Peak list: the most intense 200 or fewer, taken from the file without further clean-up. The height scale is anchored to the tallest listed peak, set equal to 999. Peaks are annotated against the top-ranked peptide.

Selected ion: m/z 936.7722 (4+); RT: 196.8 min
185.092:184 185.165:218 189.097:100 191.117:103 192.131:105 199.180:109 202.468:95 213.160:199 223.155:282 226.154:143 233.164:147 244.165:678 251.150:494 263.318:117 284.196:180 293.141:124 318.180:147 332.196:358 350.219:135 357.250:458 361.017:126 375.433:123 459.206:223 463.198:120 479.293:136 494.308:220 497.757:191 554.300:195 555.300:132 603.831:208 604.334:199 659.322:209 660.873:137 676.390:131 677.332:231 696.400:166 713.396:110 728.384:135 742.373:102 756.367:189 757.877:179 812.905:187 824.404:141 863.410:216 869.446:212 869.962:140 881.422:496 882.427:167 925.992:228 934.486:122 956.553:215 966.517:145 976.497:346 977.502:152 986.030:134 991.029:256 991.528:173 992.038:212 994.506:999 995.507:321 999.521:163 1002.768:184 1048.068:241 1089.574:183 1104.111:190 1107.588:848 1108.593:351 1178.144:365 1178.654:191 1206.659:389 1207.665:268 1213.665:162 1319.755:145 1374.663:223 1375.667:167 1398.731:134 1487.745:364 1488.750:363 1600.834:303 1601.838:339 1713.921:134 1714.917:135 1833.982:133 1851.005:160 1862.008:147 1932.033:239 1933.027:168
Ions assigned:
y2	244.165
y3	357.250
y4	494.308
y8	956.553
y15++	934.486
y16++	991.029
y18++	1104.111
b2	185.092
b4	463.198
b6	677.332
b7	824.404
b8	881.422
b9	994.506
b10	1107.588
b11	1206.659
y2-H2O	226.154
b6-H2O	659.322
b8-H2O	863.410
b9-H2O	976.497
b10-H2O	1089.574
a9	966.517
int. LV-CO	185.165
int. LV	213.160
int. LH-CO	223.155
int. LH	251.150
int. GLL	284.196
int. IFG	318.180
int. LAF	332.196
int. VLH	350.219
b8 M+1	882.427
b9-H2O M+1	977.502
y16++ M+1	991.528
y16++ M+2	992.038
b9 M+1	995.507
b10 M+1	1108.593
b11 M+1	1207.665
Proposed sequence: SPMFTIFGLLVLAFLLINTYRVYDSYVLHLPK [95%]
Mods: none | Theoretical neutral mass: 3743.0565 Da | Precursor mass error: +0.9 ppm | Matched intensity: 54% | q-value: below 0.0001 | Neutral mass: 3743.060 Da | Residues whose order the peaks leave open: S1-P2, M3-F4, T5-I6, L12-F14, N18-D24, S25-L28, P31-K32

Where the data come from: Derived from Chlorobaculum tepidum TLS. Conditions of this sample: material: whole cell lysate; time: 20 hours post incubation. Protein cleavage by trypsin. Fragmentation mode: HCD.